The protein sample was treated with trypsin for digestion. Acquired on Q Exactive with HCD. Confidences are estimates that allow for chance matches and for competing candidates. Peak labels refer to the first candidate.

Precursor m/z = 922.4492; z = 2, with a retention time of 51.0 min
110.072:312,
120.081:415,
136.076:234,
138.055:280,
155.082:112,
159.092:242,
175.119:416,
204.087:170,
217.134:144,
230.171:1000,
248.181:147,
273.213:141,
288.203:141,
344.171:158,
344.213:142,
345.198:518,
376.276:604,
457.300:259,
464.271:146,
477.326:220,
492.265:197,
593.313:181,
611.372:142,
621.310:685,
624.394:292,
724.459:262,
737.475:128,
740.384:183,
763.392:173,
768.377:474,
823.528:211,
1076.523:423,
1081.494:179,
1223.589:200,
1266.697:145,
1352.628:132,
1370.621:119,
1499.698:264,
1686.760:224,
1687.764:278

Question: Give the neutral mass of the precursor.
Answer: 1842.884 Da, calculated as (m/z − 1.00728) × 2.

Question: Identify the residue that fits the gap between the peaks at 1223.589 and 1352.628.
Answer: Observed 129.039, residue mass 129.043, matched to glutamate (E).

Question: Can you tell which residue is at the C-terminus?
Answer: Arginine, symbol R.

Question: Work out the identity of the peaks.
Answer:
175.119 → y1 +R
763.392 → y6
1076.523 → y9 +PSE
1223.589 → y10 +F
1352.628 → y11 +E
1499.698 → y12 +F
345.198 → b1 +[TMT6plex]-D
492.265 → b2 +F
621.310 → b3 +E
768.377 → b4 +F
1370.621 → b10
344.171 → y2-NH3
464.271 → a2
593.313 → a3
740.384 → a4
120.081 → F immonium
159.092 → W immonium
230.171 → whole tag

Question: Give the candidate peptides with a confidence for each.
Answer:
1. [TMT6plex]-DFEFPSEMTGIWR | 0.99

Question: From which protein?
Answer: Chloride intracellular channel protein 6 (CLIC6, Q96NY7), residues 659 to 671.